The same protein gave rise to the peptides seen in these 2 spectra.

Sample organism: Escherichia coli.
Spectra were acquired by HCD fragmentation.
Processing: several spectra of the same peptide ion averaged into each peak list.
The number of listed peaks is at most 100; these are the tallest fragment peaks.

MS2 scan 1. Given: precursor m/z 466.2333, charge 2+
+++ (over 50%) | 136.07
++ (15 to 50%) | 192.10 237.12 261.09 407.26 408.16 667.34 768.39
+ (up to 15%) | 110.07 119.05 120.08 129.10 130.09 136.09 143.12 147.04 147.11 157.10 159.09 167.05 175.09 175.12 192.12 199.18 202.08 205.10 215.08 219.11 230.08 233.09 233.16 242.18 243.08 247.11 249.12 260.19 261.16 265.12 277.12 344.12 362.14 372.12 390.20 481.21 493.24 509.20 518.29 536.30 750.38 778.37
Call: YTMEFLK (secure, 99%)
Marked peaks: F immonium at 120.08, y1-H2O at 129.10, y1-NH3 at 130.09, Y immonium at 136.07, y1 at 147.11, int(TM-CO) at 205.10, int(TM-H2O) at 215.08, int(TM) at 233.09, int(FL-CO) at 233.16, a2 at 237.12, y2-H2O at 242.18, int(ME-H2O) at 243.08, b2-H2O at 247.11, int(EF-CO) at 249.12, y2 at 260.19, int(ME) at 261.09, int(FL) at 261.16, b2 at 265.12, int(EF) at 277.12, int(TME-H2O) at 344.12, int(TME) at 362.14, int(EFL) at 390.20, y3 at 407.26, int(MEF) at 408.16, int(TMEF) at 509.20, y4-H2O at 518.29, y4 at 536.30, y5 at 667.34, y6-H2O at 750.38, y6 at 768.39

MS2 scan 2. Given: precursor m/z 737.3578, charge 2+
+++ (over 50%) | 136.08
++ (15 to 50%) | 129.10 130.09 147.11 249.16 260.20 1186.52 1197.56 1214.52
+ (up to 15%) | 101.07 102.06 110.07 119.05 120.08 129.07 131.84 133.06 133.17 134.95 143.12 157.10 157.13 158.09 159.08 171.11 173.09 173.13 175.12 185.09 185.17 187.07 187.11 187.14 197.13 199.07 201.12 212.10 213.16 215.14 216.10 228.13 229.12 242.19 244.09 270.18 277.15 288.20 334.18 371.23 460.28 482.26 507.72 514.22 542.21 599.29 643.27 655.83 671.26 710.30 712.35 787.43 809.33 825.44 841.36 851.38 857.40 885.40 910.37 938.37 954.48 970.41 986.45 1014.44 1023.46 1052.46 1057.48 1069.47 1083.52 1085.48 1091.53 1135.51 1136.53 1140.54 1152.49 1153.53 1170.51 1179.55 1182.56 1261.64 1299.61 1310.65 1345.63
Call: YLGGEELTEAEIK with a sodium ion in place of a proton (+21.982 Da) (unlocalised) (secure, 99%)
Marked peaks: E immonium at 102.06, y1-H2O at 129.10, y1-NH3 at 130.09, Y immonium at 136.08, int(LG-CO) at 143.12, y1 at 147.11, int(LG) at 171.11, int(LT-CO) at 187.14, int(LT-H2O) at 197.13, int(LT) at 215.14, int(LGG) at 228.13, y2-H2O at 242.19, a2 at 249.16, y2 at 260.20, b2 at 277.15, b3 at 334.18, y3-H2O at 371.23, y4 at 460.28, y11^2+ at 599.29, a6 at 643.27, y12^2+ at 655.83, b6 at 671.26, a8 at 857.40, b8 at 885.40, a9 at 986.45, b9 at 1014.44, a10 at 1057.48, y9 at 1083.52, b10 at 1085.48, y10 at 1140.54, y11-H2O at 1179.55, a11 at 1186.52, y11 at 1197.56, b11 at 1214.52, y12 at 1310.65

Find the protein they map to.
Elongation factor G (fusA, P0A6M8).

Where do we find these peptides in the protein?
YLGGEELTEAEIK (237-249), YTMEFLK (680-686).

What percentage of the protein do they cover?
Coverage = 20/704 residues = 3%.